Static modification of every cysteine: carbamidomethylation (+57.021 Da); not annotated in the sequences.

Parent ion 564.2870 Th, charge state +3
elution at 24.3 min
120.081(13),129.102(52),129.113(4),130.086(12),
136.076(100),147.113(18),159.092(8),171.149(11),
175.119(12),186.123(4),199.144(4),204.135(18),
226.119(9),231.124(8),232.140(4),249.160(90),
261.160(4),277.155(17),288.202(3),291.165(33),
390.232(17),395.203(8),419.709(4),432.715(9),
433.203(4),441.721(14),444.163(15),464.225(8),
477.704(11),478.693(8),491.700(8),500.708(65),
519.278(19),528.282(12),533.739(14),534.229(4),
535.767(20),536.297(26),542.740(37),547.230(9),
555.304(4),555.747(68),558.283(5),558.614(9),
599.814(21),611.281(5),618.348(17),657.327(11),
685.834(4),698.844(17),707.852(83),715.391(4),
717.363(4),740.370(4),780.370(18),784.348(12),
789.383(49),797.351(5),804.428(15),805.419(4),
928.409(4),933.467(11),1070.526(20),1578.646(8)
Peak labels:
- y1-H2O, 129.102
- y1-NH3, 130.086
- imm. Y, 136.076
- y1, 147.113
- imm. W, 159.092
- y2-H2O, 186.123
- y2, 204.135
- a2, 249.160
- b2, 277.155
- y3, 291.165
- y4, 390.232
- int. KHE, 395.203
- y5, 519.278
- y9++, 535.767
- parent-H2O+++, 558.283
- parent-NH3+++, 558.614
- y10++, 599.814
- y6, 618.348
- y11++, 657.327
- y12-H2O++, 698.844
- y12++, 707.852
- b6-H2O, 740.370
- y13-H2O++, 780.370
- y13++, 789.383
- y7, 804.428
- y8, 933.467
- y9, 1070.526
Assignment: LYTDKHEWVEVSGK
Reliability: almost certain
PTMs: none
Precursor error: +1.7 ppm
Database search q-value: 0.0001
Protein match: Glycine cleavage system H protein (PSYICH_LOCUS9288, A0A9P0GCI5)
Location: 42-55
Protein's organism: Psylliodes chrysocephalus

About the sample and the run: Sample source (organism): Psylliodes chrysocephalus. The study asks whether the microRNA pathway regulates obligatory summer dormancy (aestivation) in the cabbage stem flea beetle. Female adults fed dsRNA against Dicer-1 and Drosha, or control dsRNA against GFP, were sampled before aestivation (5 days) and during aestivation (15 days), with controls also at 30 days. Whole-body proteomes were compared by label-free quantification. Sample details: material: whole body, adult females (pool of 4). For digestion, trypsin was used. Acquisition: HCD on Q Exactive.